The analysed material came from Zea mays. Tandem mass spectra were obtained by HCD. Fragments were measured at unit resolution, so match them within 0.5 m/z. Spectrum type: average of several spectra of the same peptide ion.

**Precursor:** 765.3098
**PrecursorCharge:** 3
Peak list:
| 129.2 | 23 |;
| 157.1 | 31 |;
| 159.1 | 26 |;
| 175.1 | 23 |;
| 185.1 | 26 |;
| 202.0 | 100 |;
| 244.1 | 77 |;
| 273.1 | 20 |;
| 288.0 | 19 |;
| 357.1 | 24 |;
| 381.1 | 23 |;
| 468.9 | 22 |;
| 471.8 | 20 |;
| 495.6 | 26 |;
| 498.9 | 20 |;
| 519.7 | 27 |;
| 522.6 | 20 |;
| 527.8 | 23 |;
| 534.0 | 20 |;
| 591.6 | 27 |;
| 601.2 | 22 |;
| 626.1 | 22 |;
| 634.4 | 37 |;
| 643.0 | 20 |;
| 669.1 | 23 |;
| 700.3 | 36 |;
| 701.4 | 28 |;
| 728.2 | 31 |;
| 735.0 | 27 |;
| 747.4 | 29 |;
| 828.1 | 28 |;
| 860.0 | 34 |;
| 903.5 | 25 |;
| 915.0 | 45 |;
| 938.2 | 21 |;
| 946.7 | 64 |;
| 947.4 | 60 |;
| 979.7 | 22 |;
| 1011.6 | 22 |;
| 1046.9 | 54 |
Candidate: SNAESSWGEEDKM(ox)ESDDHPK, 0.75; SNAESSW(ox)GEEDKMESDDHPK, 0.10
Same sequence; the site is what is uncertain.
Interpreted peaks, assuming the first:
| m/z | ion |
|---|---|
| 244.1 | y2 |
| 381.1 | y3 |
| 860.0 | y14++ |
| 903.5 | y15++ |
| 946.7 | y16++ |
| 1011.6 | y17++ |
| 1046.9 | y18++ |
| 202.0 | b2 |
| 273.1 | b3 |
| 129.2 | y1-H2O |
| 185.1 | b2-NH3 |
| 159.1 | Imm-W |